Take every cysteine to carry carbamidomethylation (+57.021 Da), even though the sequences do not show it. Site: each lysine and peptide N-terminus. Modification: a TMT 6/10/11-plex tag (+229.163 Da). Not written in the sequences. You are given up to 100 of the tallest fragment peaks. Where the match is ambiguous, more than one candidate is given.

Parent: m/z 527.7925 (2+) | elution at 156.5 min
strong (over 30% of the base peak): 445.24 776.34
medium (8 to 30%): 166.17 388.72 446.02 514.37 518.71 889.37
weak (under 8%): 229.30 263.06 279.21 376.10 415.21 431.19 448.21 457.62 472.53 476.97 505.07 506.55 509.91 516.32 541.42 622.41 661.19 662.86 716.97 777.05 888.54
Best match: NAVFDLF - 99%
PTMs: only the fixed ones | Calculated monoisotopic mass: 1053.5698 Da | Share of listed intensity explained: 39% | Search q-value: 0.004 | Peptide ends: one end was not made by the enzyme | Order not fixed by the main ion series: N1-V3
Fragment matches: 166.17 y1, 279.21 y2, 514.37 b3, 518.71 prec-H2O^2+, 661.19 b4, 776.34 b5, 889.37 b6

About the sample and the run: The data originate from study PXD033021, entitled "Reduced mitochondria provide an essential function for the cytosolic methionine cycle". In terms of species, the sample is from Paratrimastix pyriformis. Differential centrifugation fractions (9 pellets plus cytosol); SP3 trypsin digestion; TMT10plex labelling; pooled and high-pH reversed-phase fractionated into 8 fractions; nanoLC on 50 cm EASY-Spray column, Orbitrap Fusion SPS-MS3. Conditions of this sample: material: cells; tmt channels: differential centrifugation subcellular fractions (LOPIT). Digestion of the proteins employed trypsin. Instrument = Orbitrap Fusion; fragmentation = CID. The fragment scans are low resolution (about ±0.5 m/z).